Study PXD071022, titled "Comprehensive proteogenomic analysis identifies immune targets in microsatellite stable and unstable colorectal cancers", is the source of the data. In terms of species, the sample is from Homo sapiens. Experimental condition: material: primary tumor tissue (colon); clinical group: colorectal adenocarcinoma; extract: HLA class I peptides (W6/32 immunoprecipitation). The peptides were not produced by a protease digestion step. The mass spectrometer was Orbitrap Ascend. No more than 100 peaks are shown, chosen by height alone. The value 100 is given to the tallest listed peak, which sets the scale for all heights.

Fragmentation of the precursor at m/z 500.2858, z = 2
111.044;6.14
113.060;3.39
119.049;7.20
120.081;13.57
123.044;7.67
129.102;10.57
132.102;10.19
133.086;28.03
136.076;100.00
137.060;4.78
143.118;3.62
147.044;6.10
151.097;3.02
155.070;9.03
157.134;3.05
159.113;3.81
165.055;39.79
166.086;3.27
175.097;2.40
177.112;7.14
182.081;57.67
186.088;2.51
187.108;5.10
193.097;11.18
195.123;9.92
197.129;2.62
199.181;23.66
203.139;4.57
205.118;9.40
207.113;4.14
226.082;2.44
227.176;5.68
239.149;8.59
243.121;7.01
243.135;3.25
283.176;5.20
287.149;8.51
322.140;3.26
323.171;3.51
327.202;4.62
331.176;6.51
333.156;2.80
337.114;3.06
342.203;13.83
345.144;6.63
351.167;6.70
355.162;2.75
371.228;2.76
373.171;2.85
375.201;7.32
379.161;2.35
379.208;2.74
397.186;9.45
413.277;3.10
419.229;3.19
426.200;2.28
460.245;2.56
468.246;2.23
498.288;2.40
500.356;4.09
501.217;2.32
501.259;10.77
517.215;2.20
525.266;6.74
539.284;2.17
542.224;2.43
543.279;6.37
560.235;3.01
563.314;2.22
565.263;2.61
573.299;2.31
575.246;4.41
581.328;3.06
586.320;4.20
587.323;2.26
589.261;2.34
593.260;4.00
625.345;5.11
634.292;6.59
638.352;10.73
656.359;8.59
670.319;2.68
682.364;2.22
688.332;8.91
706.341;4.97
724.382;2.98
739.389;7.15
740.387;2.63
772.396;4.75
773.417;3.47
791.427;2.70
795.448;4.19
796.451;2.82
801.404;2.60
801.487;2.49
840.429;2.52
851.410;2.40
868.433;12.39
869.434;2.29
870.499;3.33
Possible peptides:
1. VKWPNGISV | high
Modifications: none; Elemental formula: C47H74N12O12; Bonds covered: 5 of 8; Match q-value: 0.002; Protein match: Sortilin-related receptor (SORL1, Q92673); Species: Homo sapiens; Observed mass: 998.557 Da; Order not shown by the fragments: V1-K2, P4-N5, S8-V9
Explained peaks: 205.118 is y2, 625.345 is b5, 187.108 is y2-H2O, 772.396 is y7, 586.320 is y6, 795.448 is b7, 796.451 is b7 isotope, 587.323 is y6 isotope, 682.364 is b6